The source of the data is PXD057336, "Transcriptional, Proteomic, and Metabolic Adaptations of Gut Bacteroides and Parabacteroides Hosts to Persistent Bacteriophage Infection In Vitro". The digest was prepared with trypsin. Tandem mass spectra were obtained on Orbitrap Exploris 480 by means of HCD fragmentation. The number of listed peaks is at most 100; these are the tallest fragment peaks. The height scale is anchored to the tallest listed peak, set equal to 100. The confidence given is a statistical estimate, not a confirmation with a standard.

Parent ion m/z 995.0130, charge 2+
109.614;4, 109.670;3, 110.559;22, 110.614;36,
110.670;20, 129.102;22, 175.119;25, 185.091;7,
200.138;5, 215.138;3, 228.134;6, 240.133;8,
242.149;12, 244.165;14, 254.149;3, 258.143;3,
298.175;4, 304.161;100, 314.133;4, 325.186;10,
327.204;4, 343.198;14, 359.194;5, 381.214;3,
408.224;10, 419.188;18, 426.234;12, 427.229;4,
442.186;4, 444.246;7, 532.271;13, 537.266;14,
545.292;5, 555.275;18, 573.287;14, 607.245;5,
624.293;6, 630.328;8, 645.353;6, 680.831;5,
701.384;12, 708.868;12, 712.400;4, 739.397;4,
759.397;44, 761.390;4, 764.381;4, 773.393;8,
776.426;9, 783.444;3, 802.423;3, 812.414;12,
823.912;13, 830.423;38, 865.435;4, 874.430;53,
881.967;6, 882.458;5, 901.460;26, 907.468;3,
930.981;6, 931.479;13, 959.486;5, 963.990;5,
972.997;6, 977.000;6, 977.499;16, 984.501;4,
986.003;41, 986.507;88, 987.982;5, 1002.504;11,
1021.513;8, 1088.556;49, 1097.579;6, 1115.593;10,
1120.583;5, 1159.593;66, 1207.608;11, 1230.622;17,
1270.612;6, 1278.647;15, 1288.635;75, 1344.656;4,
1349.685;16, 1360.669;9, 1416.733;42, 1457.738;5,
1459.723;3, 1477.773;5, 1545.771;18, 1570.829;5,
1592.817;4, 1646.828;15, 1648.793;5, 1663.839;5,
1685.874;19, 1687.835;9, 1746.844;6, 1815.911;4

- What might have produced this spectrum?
  AGLTTEKEATIDNIIDER - 99%

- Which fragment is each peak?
  175.119 is y(1); 215.138 is int. LT; 240.133 is int. EK-H2O; 242.149 is b(3); 258.143 is int. EK; 304.161 is y(2); 325.186 is b(4)-H2O; 343.198 is b(4); 359.194 is int. TEK; 419.188 is y(3); 426.234 is b(5)-H2O; 444.246 is b(5); 532.271 is y(4); 545.292 is a(6); 555.275 is b(6)-H2O; 573.287 is b(6); 645.353 is y(5); 701.384 is b(7); 708.868 is y(12)++; 759.397 is y(6); 764.381 is y(13)-H2O++; 773.393 is y(13)++; 802.423 is a(8); 812.414 is b(8)-H2O; 823.912 is y(14)++; 830.423 is b(8); 865.435 is y(15)-H2O++; 874.430 is y(7); 901.460 is b(9); 930.981 is y(16)++; 931.479 is y(16)++ iso1; 959.486 is y(17)++; 984.501 is b(10)-H2O; 986.003 is p-H2O++; 986.507 is p-H2O++ iso1; 1002.504 is b(10); 1088.556 is y(9); 1097.579 is b(11)-H2O; 1115.593 is b(11); 1159.593 is y(10); 1230.622 is b(12); 1288.635 is y(11); 1344.656 is b(13); 1416.733 is y(12); 1457.738 is b(14); 1545.771 is y(13); 1570.829 is b(15); 1646.828 is y(14)
Looks chimeric with: QVVADKAASVNMPYVIER, 2+, precursor 995.52. Ions: 228.134 is b(2); 327.204 is b(3); 712.400 is b(7); 776.426 is y(6); 907.468 is y(7); 1021.513 is y(8); 1120.583 is y(9); 1207.608 is y(10); 1278.647 is y(11); 1349.685 is y(12); 1477.773 is y(13); 1592.817 is y(14); 1663.839 is y(15)